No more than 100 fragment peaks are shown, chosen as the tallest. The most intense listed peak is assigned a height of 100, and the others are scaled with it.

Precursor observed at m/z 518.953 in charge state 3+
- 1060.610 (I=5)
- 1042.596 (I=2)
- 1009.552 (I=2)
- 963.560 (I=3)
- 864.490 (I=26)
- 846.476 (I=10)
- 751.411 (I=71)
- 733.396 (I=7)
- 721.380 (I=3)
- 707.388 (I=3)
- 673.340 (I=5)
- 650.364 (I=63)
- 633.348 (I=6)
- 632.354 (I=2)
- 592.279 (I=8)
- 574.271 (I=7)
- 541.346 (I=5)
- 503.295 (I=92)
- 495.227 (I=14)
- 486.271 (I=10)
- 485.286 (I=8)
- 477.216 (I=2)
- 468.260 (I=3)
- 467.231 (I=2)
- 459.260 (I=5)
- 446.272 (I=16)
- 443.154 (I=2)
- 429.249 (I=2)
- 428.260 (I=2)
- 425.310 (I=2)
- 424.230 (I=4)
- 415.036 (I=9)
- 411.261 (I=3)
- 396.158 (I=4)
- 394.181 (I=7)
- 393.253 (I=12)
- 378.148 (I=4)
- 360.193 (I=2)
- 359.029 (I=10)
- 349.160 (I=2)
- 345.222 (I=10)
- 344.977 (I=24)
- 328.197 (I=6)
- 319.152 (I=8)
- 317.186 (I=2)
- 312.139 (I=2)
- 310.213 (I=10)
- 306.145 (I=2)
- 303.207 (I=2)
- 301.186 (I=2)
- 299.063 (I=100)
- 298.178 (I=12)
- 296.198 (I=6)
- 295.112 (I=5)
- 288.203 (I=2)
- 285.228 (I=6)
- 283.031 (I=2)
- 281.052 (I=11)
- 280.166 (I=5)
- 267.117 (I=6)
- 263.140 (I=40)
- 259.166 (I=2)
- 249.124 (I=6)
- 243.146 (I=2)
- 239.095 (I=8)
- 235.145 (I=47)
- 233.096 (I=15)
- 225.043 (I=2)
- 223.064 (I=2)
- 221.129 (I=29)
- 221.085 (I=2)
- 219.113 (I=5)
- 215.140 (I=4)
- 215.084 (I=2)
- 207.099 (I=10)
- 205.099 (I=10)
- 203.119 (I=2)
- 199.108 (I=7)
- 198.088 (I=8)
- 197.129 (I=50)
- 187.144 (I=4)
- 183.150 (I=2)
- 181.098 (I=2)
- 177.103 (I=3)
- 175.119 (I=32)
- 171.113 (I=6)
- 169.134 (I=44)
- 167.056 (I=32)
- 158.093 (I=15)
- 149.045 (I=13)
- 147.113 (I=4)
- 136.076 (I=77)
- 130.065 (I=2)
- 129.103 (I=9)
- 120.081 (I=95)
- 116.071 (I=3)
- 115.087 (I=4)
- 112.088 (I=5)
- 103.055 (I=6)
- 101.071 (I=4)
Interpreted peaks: 112.088 [R-NH3 immonium] | 120.081 [F immonium] | 136.076 [Y immonium] | 158.093 [y(1)-NH3] | 169.134 [int(PV-CO)] | 171.113 [int(GL)] | 175.119 [y(1)] | 181.098 [int(TP-H2O)] | 187.144 [int(IT-CO)] | 197.129 [int(PV)] | 199.108 [int(TP)] | 205.099 [int(MT-CO)] | 215.084 [int(MT-H2O)] | 215.140 [int(IT)] | 221.129 [int(TF-CO)] | 233.096 [int(MT)] | 235.145 [a(2)] | 243.146 [y(5)-H2O^2] | 249.124 [int(TF)] | 263.140 [b(2)] | 267.117 [int(YM-CO)] | 280.166 [int(TPV-H2O)] | 288.203 [y(2)] | 295.112 [int(YM)] | 298.178 [int(TPV)] | 306.145 [int(TFG)] | 310.213 [int(PVI)] | 328.197 [y(3)-NH3] | 345.222 [y(3)] | 378.148 [int(YMT-H2O)] | 394.181 [b(3)] | 396.158 [int(YMT)] | 411.261 [int(TPVI)] | 424.230 [y(8)-NH3^2] | 428.260 [y(4)-H2O] | 429.249 [y(4)-NH3] | 446.272 [y(4)] | 467.231 [a(4)] | 477.216 [b(4)-H2O] | 485.286 [y(5)-H2O] | 486.271 [y(5)-NH3] | 495.227 [b(4)] | 503.295 [y(5)] | 574.271 [b(5)-H2O] | 592.279 [b(5)] | 632.354 [y(6)-H2O] | 633.348 [y(6)-NH3] | 650.364 [y(6)] | 673.340 [b(6)-H2O] | 733.396 [y(7)-H2O] | 751.411 [y(7)] | 846.476 [y(8)-H2O] | 864.490 [y(8)] | 963.560 [y(9)] | 1042.596 [y(10)-H2O] | 1060.610 [y(10)]
Putative peptide: VYMTPVITFGTGLR
ID confidence: secure
Modified residues: none
Chemical formula: C72H115N17O19S
Theoretical neutral mass: 1553.8276 Da
Matched intensity: 73%
Cleavages seen: 12 of 13
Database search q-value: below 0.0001
Precursor neutral mass: 1553.837 Da
Residues the ladder does not order: V1-Y2

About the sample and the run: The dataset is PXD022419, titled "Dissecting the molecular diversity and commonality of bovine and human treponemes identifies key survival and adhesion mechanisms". Experimental condition: material: cell pellet. The protease used was trypsin. The instrument used was Q Exactive.